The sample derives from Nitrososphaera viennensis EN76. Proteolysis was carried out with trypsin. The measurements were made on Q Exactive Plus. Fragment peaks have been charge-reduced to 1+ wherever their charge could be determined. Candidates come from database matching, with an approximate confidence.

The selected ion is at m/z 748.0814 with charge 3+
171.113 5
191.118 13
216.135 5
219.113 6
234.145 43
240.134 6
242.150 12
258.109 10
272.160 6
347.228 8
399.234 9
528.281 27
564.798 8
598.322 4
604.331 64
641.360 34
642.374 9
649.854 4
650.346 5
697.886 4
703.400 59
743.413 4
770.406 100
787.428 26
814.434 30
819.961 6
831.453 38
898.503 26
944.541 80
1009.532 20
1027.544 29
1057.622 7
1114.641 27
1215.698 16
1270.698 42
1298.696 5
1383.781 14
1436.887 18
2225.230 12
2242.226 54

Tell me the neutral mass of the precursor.
2241.222 Da, obtained as 3 × (m/z − 1.00728).

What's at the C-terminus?
Lysine (K)

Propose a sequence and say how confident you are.
1) RLEELEKETGILQVGAEISK (99%)

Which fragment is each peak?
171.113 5 int. GI
191.118 13 b(3)-H2O++
216.135 5 y(2)-H2O
219.113 6 unassigned
234.145 43 y(2)
240.134 6 unassigned
242.150 12 int. LQ
258.109 10 int. GAE
272.160 6 int. TGI
347.228 8 y(3)
399.234 9 b(3)
528.281 27 b(4)
564.798 8 b(9)++
598.322 4 unassigned
604.331 64 y(6)
641.360 34 b(5)
642.374 9 unassigned
649.854 4 b(11)++
650.346 5 unassigned
697.886 4 b(12)-NH3++
703.400 59 y(7)
743.413 4 unassigned
770.406 100 b(6)
787.428 26 unassigned
814.434 30 y(8)-NH3
819.961 6 b(14)++
831.453 38 y(8)
898.503 26 b(7)
944.541 80 y(9)
1009.532 20 b(8)-H2O
1027.544 29 b(8)
1057.622 7 y(10)
1114.641 27 y(11)
1215.698 16 y(12)
1270.698 42 a(11)
1298.696 5 b(11)
1383.781 14 unassigned
1436.887 18 unassigned
2225.230 12 unassigned
2242.226 54 precursor